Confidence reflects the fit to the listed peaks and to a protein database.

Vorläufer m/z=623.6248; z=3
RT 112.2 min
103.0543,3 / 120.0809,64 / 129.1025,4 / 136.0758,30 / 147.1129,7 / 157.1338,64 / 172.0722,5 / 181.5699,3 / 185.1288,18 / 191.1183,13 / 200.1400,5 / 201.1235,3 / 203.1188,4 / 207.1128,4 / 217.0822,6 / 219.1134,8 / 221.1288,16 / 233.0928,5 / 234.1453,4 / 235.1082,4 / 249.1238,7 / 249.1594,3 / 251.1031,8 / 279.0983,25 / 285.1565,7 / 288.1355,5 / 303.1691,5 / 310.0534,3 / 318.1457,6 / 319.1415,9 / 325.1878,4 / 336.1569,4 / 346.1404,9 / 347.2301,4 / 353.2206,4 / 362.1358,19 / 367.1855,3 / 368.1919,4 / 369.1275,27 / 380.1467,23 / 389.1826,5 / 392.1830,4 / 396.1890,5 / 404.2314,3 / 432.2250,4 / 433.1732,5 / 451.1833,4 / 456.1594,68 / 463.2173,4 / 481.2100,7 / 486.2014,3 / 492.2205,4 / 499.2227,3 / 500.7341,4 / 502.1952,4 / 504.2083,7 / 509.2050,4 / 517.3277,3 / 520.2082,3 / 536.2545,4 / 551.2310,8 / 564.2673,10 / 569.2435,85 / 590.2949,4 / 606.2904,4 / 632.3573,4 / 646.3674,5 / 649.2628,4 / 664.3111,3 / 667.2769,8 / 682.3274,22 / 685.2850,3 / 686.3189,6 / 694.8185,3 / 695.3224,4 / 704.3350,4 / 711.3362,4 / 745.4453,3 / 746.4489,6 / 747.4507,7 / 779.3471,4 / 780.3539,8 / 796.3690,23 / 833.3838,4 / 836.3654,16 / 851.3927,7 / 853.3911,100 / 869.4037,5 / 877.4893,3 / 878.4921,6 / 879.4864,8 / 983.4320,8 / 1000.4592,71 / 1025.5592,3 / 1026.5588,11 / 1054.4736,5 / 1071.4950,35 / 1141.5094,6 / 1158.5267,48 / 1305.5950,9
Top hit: ALYDTFSAFGNILSC[Cysteinyl]K - 0.90
Precursor mass error: +2.2 ppm | Share of listed intensity explained: 82% | Order not shown by the fragments: A1-L2, Y3-D4
Peaks accounted for:
imm F: 120.0809
y1-H2O+: 129.1025
imm Y: 136.0758
y1+: 147.1129
a2+: 157.1338
internal-GN: 172.0722
b2+: 185.1288
internal-AF-CO: 191.1183
internal-LS: 201.1235
internal-FS-CO: 207.1128
internal-DT: 217.0822
internal-AF: 219.1134
internal-TF-CO: 221.1288
internal-FS: 235.1082
internal-TF: 249.1238
internal-YD-CO: 251.1031
internal-YD: 279.0983
internal-GNI: 285.1565
internal-SC[Cysteinyl]: 310.0534
internal-TFS-H2O: 318.1457
internal-FGN: 319.1415
internal-TFS: 336.1569
internal-YDT-H2O: 362.1358
y2+: 369.1275
internal-YDT: 380.1467
internal-LYD: 392.1830
internal-FGNI: 432.2250
internal-DTFS: 451.1833
y3+: 456.1594
b4+: 463.2173
y8-NH3++: 492.2205
y8++: 500.7341
y9++: 536.2545
y4-H2O+: 551.2310
b5+: 564.2673
y4+: 569.2435
y5-H2O+: 664.3111
y5+: 682.3274
y12-H2O++: 694.8185
y12-H2O++ isotope: 695.3224
b6+: 711.3362
y6-NH3+: 779.3471
b7-H2O+: 780.3539
y6+: 796.3690
y7-NH3+: 836.3654
b8-H2O+: 851.3927
y7+: 853.3911
b8+: 869.4037
y8-NH3+: 983.4320
y8+: 1000.4592
y9-NH3+: 1054.4736
y9+: 1071.4950
y10-NH3+: 1141.5094
y10+: 1158.5267
y11+: 1305.5950

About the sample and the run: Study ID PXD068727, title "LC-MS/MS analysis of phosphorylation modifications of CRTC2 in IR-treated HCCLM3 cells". Sample: Homo sapiens. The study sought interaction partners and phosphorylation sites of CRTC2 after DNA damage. Sample conditions: strain: HCCLM3; material: cells; treatment: ionizing irradiation; extract: CRTC2 pull-down, tryptic digest. The enzyme used for digestion was trypsin. The fragmentation method was HCD, and the measurements were made on Orbitrap Eclipse.